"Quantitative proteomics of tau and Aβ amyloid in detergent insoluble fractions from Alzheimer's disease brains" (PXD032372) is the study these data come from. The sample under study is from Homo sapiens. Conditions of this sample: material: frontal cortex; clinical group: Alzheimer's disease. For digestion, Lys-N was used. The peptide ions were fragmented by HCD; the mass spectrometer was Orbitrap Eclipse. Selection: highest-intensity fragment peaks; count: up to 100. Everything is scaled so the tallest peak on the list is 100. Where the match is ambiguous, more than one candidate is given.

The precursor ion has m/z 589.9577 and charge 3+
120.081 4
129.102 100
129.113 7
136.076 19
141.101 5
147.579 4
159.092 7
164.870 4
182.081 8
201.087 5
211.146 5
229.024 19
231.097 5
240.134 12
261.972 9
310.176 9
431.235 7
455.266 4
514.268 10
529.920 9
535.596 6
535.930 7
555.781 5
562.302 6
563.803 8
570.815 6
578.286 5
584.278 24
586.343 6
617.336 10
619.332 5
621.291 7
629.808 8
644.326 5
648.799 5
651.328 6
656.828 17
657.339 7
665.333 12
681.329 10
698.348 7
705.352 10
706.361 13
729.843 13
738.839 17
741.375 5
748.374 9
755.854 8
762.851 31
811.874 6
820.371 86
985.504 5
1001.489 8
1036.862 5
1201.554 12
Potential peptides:
1) KEDIERMVQEAEKY: very strong, 99%
PTMs: none; Share of listed intensity explained: 36%; Bond coverage: 8 of 13; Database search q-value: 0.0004; From protein: Heat shock cognate 71 kDa protein (HSPA8, P11142); Species: Homo sapiens; Neutral mass: 1766.851 Da; Order not shown by the fragments: I4-V8, Q9-E10
Labelled peaks:
- immonium R, 129.11
- immonium Y, 136.08
- y1, 182.08
- b2-H2O, 240.13
- y2, 310.18
- p-NH3^3, 584.28
- y5-H2O, 621.29
- b10^2, 629.81
- b11^2, 665.33
- y11^2, 698.35
- b12^2, 729.84
- y12^2, 755.85
- y13-NH3^2, 811.87
- y13^2, 820.37
- b8, 1001.49